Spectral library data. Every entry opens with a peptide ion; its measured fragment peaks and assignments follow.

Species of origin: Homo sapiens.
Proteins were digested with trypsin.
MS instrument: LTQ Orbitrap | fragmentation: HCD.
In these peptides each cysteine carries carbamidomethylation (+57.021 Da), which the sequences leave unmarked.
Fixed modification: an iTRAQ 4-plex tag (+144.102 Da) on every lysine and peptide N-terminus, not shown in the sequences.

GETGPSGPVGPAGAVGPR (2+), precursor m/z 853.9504
101.087: 9;
127.086: 9 <internal GP-CO>;
138.055: 12;
139.086: 4;
140.081: 4;
141.102: 7 <internal PA-CO>;
143.081: 8;
145.108: 10 <cleaved tag>;
152.081: 6;
155.081: 9 <internal GP>;
158.092: 6 <y1-NH3>;
167.081: 4 <internal PS-H2O>;
169.097: 5 <internal PA>;
169.133: 5;
171.076: 12;
174.135: 20 <a1>;
175.119: 17 <y1>;
185.091: 4 <internal PS>;
202.130: 36 <b1>;
215.113: 6;
224.103: 7 <internal GPS-H2O>;
226.118: 6 <internal GPA>;
242.113: 4 <internal GPS>;
272.172: 5 <y2>;
291.214: 11;
303.178: 50 <a2>;
312.165: 10 <y3-NH3>;
329.192: 24 <y3>;
331.173: 48 <b2>;
386.215: 5;
388.194: 29;
388.268: 25;
396.198: 6;
404.226: 22 <a3>;
411.234: 5 <y4-NH3>;
414.210: 71 <b3-H2O>;
417.220: 5;
428.260: 21 <y4>;
432.221: 41 <b3>;
445.216: 44;
453.246: 6 <internal PAGAVG>;
461.246: 9 <a4>;
471.231: 48 <b4-H2O>;
477.243: 5;
479.262: 4 <internal PVGPAG>;
489.242: 100 <b4>;
499.298: 13 <y5>;
556.318: 21 <y6>;
586.294: 8 <b5>;
627.355: 4 <y7>;
645.330: 15 <a6>;
655.315: 18 <b6-H2O>;
673.326: 23 <b6>;
702.352: 8 <a7>;
712.337: 30 <b7-H2O>;
724.409: 43 <y8>;
730.348: 25 <b7>;
781.430: 72 <y9>;
844.943: 9 <precursor-H2O²⁺>;
880.499: 4 <y10>;
898.470: 5 <a9>;
926.468: 4 <b9>;
977.552: 13 <y11>;
1034.570: 7 <y12>
Estimated confidence: 99%

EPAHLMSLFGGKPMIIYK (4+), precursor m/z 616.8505
101.088: 8;
103.054: 10;
110.071: 100 <Imm-H>;
120.081: 17 <Imm-F>;
130.065: 10;
132.081: 13;
136.076: 10 <Imm-Y>;
141.102: 4;
145.108: 28 <cleaved tag>;
153.102: 8;
159.092: 6;
163.119: 5;
167.093: 6;
169.133: 5;
175.119: 4;
201.106: 4 <internal PM-CO>;
228.184: 7;
229.101: 4 <internal PM>;
246.158: 14 <a1>;
251.150: 4 <internal HL>;
274.153: 35 <b1>;
276.157: 24;
278.161: 10;
290.155: 46 <b4²⁺>;
291.216: 49 <y1>;
306.157: 5 <internal PAH>;
314.153: 6;
346.697: 25 <b5²⁺>;
351.723: 7;
362.251: 6;
371.206: 30 <b2>;
387.247: 13 <internal GGK>;
404.299: 5;
412.218: 6 <b6²⁺>;
414.248: 19 <a3>;
424.233: 4 <b3-H2O>;
428.274: 4;
442.243: 85 <b3>;
445.288: 10;
446.727: 29 <b7-H2O²⁺>;
450.282: 4;
454.280: 60 <y2>;
455.732: 8 <b7²⁺>;
478.793: 4;
506.322: 5;
534.319: 12 <internal FGGK>;
536.295: 6;
551.307: 25 <a4>;
567.364: 18 <y3>;
579.302: 70 <b4>;
619.385: 5 <y8²⁺>;
647.397: 5;
647.895: 34 <y9²⁺>;
661.876: 5;
680.446: 6 <y4>;
692.388: 11 <b5>;
697.397: 9;
721.429: 39 <y10²⁺>;
721.930: 46 <y10²⁺+i>;
734.433: 5;
777.969: 9 <y11²⁺>;
821.490: 7 <y12²⁺>;
821.989: 13 <y12²⁺+i>;
908.542: 8 <y6>
Estimated confidence: 99%